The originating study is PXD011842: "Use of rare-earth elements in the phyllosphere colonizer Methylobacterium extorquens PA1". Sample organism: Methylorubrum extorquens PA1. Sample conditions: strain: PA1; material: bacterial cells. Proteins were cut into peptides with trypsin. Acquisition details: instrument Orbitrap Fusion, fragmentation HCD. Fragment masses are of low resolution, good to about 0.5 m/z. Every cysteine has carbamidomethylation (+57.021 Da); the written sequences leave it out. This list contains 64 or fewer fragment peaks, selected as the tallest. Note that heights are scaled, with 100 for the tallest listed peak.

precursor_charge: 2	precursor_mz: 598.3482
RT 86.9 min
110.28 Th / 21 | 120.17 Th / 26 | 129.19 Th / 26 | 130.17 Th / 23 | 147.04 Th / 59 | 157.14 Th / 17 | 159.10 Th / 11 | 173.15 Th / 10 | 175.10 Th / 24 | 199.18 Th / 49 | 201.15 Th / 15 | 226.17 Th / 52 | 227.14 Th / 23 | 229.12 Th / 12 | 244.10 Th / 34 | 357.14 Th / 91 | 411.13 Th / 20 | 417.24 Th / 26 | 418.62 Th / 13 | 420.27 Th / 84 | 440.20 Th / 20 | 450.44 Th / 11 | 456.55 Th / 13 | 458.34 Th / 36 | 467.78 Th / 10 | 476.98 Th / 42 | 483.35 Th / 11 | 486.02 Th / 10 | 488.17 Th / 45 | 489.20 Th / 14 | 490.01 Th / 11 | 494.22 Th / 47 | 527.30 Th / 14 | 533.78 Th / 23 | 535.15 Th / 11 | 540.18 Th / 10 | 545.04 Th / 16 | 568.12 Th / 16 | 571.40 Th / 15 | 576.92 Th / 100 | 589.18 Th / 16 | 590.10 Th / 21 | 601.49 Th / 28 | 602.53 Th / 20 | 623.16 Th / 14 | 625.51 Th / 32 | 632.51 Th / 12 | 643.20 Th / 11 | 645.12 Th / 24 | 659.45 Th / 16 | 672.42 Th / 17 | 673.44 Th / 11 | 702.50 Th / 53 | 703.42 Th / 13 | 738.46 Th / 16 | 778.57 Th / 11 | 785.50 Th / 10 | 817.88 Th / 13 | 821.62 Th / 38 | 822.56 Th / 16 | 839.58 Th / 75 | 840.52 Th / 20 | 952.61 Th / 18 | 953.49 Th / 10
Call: [Carbamyl]-SILHMLTPLK
Confidence: 0.80
Alternatives: another sequence or form (prob. 0.20)
Fragment assignments: 147.04 is y1, 458.34 is y4, 571.40 is y5, 702.50 is y6, 839.58 is y7, 952.61 is y8, 476.98 is y8^2, 244.10 is b2, 494.22 is b4, 625.51 is b5, 738.46 is b6, 129.19 is y1-18, 440.20 is y4-18, 226.17 is b2-18, 357.14 is b3 or y3, 420.27 is y7^2 or b7^2, 703.42 is y6 isotope, 840.52 is y7 isotope, 953.49 is y8 isotope